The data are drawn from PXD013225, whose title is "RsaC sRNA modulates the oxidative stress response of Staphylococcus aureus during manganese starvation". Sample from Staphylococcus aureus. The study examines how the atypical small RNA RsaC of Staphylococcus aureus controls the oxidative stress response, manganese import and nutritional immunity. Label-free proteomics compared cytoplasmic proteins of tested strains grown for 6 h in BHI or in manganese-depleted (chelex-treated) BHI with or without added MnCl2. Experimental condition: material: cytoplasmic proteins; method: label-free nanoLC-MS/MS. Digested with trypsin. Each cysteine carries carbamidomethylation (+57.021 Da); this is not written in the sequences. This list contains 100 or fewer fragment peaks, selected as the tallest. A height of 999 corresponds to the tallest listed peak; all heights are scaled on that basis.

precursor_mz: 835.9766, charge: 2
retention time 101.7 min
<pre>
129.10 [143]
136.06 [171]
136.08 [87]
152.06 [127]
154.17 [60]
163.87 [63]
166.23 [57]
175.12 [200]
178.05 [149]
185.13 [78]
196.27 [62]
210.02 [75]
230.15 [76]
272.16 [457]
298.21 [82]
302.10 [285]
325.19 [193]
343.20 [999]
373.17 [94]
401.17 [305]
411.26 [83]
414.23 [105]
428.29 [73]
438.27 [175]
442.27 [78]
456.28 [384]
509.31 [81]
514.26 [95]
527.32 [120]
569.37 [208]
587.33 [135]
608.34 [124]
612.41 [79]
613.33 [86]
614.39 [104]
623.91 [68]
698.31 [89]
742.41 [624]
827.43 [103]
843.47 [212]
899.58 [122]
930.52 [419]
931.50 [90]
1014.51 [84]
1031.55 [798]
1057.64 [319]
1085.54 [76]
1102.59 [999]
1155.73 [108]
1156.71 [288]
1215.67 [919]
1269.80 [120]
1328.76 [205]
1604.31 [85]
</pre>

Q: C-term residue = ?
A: Arginine (R)

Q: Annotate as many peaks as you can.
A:
ion	m/z
y1+ +R	175.12
y6+	742.41
y7+ +T	843.47
y9+ +TS	1031.55
y10+ +A	1102.59
y11+ +L	1215.67
y11++	608.34
y12+ +I	1328.76
b3+ +SAL	272.16
b4+ +A	343.20
b5+ +I	456.28
b6+ +L	569.37
y9-NH3+	1014.51
y10-NH3+	1085.54
b4-H2O+	325.19
b5-H2O+	438.27
a5+	428.29
int(AL)	185.13
int(LAI)	298.21

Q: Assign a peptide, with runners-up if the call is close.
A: SALAILATSTPNEVKR
Conf.: 0.99
Lower-ranked matches: none

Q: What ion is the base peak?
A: At m/z 343.20: b4+, corresponding to the first 4 residues (SALA), charge 1+.